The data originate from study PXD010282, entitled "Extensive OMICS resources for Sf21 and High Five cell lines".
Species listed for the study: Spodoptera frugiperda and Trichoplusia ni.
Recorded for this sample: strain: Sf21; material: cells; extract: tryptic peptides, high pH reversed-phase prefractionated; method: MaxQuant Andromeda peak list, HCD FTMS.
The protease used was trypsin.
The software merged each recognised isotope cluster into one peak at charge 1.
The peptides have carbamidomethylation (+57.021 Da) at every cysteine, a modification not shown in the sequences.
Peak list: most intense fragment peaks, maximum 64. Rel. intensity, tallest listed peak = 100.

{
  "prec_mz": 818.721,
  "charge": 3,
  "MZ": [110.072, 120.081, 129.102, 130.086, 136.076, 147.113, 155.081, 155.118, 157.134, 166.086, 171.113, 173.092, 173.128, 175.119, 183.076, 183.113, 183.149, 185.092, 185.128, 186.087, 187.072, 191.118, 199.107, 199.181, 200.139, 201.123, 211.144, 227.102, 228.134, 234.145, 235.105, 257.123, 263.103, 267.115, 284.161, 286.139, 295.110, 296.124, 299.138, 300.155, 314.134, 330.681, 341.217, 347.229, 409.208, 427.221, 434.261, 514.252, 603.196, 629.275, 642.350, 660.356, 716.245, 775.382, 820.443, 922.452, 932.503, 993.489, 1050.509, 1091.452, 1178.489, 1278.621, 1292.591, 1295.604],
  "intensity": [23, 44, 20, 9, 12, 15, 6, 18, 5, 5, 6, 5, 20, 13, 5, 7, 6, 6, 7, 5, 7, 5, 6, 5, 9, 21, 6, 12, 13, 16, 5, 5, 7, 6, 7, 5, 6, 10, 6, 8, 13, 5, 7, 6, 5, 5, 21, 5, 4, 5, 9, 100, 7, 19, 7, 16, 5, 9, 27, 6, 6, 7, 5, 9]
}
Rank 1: ISTM[Oxidation]NTFHVEDLGAFDPESLSK
Confidence: 99%
Modifications: oxidation on M4
Monoisotopic mass: 2453.1421 Da
Backbone bonds with an ion: 11 of 21
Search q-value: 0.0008
Matched peaks: 110.072 immonium H; 120.081 immonium F; 129.102 y1-H2O; 130.086 y1-NH3; 147.113 y1; 171.113 int. LG; 173.128 a2; 183.113 b2-H2O; 199.107 int. PE-CO; 201.123 b2; 227.102 int. PE; 234.145 y2; 235.105 int. FD-CO; 263.103 int. FD; 284.161 b3-H2O; 286.139 int. DLG; 296.124 int. PES-H2O; 314.134 int. PES; 330.681 y6²⁺; 347.229 y3; 427.221 int. PESL; 434.261 y4; 514.252 int. PESLS; 642.350 y6-H2O; 660.356 y6; 775.382 y7; 922.452 y8; 993.489 y9; 1050.509 y10; 1278.621 y12